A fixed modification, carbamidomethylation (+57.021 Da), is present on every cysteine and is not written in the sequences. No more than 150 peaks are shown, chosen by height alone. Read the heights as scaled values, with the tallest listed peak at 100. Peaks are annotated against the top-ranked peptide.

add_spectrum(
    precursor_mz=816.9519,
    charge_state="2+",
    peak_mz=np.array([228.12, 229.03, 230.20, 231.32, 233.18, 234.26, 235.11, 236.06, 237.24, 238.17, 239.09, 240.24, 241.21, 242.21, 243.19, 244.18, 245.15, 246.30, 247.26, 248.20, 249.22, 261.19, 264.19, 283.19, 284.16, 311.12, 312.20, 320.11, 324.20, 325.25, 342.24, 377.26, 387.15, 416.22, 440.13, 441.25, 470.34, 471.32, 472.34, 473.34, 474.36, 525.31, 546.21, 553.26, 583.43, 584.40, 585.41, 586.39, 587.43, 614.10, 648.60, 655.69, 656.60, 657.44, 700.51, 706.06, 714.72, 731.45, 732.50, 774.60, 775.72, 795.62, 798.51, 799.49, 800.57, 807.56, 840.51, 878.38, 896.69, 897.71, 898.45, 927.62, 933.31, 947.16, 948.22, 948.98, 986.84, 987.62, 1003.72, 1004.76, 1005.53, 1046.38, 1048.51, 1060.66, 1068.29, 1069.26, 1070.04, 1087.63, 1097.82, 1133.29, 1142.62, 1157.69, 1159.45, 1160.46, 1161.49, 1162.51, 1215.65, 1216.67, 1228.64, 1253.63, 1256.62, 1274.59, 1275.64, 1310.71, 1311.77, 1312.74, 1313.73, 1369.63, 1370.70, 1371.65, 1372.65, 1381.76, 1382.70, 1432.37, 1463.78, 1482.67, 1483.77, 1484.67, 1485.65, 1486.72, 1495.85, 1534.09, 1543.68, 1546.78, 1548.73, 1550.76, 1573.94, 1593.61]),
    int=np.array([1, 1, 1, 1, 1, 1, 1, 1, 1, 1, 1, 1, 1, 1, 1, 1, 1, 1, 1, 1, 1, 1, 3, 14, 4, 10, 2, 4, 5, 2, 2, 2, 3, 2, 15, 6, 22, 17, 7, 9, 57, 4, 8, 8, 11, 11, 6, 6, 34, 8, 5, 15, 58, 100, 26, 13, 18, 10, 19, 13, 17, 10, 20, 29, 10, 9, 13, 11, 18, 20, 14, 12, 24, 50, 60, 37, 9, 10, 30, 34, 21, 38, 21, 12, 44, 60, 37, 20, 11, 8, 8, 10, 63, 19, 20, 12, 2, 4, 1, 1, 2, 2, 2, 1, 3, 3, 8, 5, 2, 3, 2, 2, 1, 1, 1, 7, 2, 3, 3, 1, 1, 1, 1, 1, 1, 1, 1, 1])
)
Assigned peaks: 264.19 y2, 320.11 b3, 377.26 y3, 474.36 y4, 546.21 b5, 587.43 y5, 657.44 y11^2, 700.51 y6, 706.06 b6 or y12-18^2, 799.49 y7, 800.57 y7 13C, 927.62 y8, 933.31 b8, 1046.38 b9, 1087.63 y9, 1159.45 b10, 1160.46 b10 13C, 1216.67 y10, 1313.73 y11, 1369.63 b12, 1370.70 b12 13C, 1482.67 b13, 1483.77 b13 13C, 1485.65 y13, 1486.72 y13 13C
Putative peptide: FGDPECQVILPLLK[Label:2H(4)]
Assignment confidence: very strong, 99%
Modifications: a SILAC label on K14 | Calculated monoisotopic mass: 1631.8895 Da | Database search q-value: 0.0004 | Source protein: Trifunctional purine biosynthetic protein adenosine-3 (GART, P22102) | Organism: Homo sapiens | Residues whose order the peaks leave open: G2-D3

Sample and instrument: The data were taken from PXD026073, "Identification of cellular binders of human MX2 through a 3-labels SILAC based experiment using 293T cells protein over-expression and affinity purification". The material is from Homo sapiens. Conditions of this sample: strain: 293T; material: cell lysate; extract: streptavidin affinity purification. Digestion of the proteins employed trypsin. For these measurements the instrument was LTQ Orbitrap Velos. The fragment scans are low resolution (about ±0.5 m/z).